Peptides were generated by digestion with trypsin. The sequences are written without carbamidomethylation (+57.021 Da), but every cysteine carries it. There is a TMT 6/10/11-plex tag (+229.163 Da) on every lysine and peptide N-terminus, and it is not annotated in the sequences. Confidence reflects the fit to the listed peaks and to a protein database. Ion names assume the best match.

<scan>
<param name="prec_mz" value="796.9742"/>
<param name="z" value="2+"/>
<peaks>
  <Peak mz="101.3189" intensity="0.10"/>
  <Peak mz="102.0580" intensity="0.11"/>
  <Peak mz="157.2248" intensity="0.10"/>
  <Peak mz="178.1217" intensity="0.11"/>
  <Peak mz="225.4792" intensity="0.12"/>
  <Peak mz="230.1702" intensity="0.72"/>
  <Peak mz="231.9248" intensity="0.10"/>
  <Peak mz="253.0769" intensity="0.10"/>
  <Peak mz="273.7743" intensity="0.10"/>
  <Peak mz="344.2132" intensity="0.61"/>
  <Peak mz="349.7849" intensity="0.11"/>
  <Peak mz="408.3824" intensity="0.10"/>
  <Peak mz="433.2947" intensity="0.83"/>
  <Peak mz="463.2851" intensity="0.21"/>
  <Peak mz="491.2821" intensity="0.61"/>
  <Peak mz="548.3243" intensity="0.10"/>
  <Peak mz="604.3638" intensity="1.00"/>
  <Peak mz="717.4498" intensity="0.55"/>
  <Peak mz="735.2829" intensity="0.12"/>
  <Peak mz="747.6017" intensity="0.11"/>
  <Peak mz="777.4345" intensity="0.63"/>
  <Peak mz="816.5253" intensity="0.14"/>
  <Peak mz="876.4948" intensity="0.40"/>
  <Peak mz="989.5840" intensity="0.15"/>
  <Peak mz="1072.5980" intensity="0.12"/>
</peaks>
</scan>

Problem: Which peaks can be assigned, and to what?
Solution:
mz,ion
230.1702,cleaved tag
344.2132,b1
433.2947,y2
463.2851,a2
491.2821,b2
548.3243,y3
604.3638,b3
717.4498,b4
777.4345,y6
816.5253,b5
876.4948,y7
989.5840,y8

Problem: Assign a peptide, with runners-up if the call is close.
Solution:
1) NFLLVGTADGK (almost certain, 99%)

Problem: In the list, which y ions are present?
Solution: y2, y3, y6, y7 and y8.

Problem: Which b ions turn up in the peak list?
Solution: b1, b2, b3, b4 and b5.